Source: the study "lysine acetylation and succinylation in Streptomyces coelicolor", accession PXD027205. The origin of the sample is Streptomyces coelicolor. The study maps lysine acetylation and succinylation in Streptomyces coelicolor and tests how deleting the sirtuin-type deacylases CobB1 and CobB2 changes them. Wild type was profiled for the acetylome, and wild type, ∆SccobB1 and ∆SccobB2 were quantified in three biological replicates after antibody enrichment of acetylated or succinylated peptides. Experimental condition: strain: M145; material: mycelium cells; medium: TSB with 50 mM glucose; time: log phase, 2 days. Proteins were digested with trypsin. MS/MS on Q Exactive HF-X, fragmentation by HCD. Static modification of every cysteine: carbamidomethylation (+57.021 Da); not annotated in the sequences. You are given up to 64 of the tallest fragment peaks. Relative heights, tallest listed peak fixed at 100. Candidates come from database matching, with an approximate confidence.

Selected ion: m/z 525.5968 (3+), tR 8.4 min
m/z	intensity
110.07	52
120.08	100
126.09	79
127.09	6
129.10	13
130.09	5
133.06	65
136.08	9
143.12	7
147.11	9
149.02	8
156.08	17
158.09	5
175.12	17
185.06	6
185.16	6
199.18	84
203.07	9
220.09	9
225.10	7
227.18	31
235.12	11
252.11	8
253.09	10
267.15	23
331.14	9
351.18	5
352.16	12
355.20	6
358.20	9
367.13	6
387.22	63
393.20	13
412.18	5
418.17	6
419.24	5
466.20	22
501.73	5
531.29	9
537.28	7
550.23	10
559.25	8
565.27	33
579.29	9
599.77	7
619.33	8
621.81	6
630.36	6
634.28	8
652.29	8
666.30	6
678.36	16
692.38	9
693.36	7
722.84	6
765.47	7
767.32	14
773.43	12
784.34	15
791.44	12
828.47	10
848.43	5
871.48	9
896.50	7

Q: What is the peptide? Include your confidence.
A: LLVDHNVPHCK[Acetyl]SN [0.99]

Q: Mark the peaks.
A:
* 133.06 = y(1)
* 220.09 = y(2)
* 550.23 = y(4)
* 784.34 = y(6)
* 227.18 = b(2)
* 692.38 = b(6)
* 791.44 = b(7)
* 678.36 = b(11) 2+
* 203.07 = y(2)-NH3
* 767.32 = y(6)-NH3
* 559.25 = y(9)-NH3 2+
* 666.30 = y(11)-NH3 2+
* 722.84 = y(12)-NH3 2+
* 773.43 = b(7)-H2O
* 387.22 = b(7)-H2O 2+
* 871.48 = b(8)-NH3
* 199.18 = a(2)
* 225.10 = internal-DH-CO
* 235.12 = internal-PH
* 252.11 = internal-HN
* 253.09 = internal-DH
* 331.14 = internal-CK[Acetyl]
* 351.18 = internal-HNV
* 352.16 = internal-VDH
* 367.13 = internal-DHN
* 466.20 = internal-VDHN
* 652.29 = internal-PHCK[Acetyl]S
* 110.07 = imm. H
* 126.09 = imm. K(ac)-NH3
* 143.12 = imm. K(ac)

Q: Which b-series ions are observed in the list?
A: b2, b6, b7 and b11.